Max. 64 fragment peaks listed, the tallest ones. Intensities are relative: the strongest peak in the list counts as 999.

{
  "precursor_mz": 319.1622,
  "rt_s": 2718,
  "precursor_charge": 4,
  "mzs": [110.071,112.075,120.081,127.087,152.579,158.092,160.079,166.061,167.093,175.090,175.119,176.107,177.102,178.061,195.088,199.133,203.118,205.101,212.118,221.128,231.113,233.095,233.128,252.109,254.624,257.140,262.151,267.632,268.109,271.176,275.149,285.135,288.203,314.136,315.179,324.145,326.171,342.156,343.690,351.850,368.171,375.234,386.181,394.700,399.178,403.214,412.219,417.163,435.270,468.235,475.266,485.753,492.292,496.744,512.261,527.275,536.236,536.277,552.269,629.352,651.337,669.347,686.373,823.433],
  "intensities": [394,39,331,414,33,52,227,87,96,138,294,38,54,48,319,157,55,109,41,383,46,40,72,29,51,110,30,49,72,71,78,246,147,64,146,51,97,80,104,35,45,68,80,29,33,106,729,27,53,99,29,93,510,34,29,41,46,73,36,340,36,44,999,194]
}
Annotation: 175.119 is y1, 288.203 is y2, 435.270 is y3, 492.292 is y4, 629.352 is y5, 315.179 is y5^2, 686.373 is y6, 343.690 is y6^2, 823.433 is y7, 412.219 is y7^2, 275.149 is y7^3, 485.753 is y8^2, 536.277 is y9^2, 158.092 is y1-NH3, 271.176 is y2-NH3, 475.266 is y4-NH3, 669.347 is y6-NH3, 527.275 is y9-H2O^2, 314.136 is b6-H2O^2, 175.090 is a2, 167.093 is internal-HG-CO, 195.088 is internal-HG, 205.101 is internal-MT-CO, 233.095 is internal-MT, 252.109 is internal-GHG, 257.140 is internal-FH-CO, 285.135 is internal-FH, 342.156 is internal-FHG, 368.171 is internal-TFH-H2O, 386.181 is internal-TFH, 399.178 is internal-GHGF, 110.071 is Imm-H, 120.081 is Imm-F
Possible sequences:
1. AMTFHGHGFLR - 0.99
Modifications: none
Elemental formula: C58H84N18O13S
Error: +0.9 ppm
Share of listed intensity explained: 70%
Cleavages seen: 9 of 10
Protein match: Laminin subunit alpha-5 (LAMA5, O15230)

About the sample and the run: The sample originates from Homo sapiens. Recorded for this sample: clinical group: histologically normal; time: adult; material: prostate; extract: SDS-PAGE gel protein fractionation; method: gel fractionation, LTQ Orbitrap Elite; fraction: 03. Protein cleavage by trypsin. The experiment used HCD for fragmentation.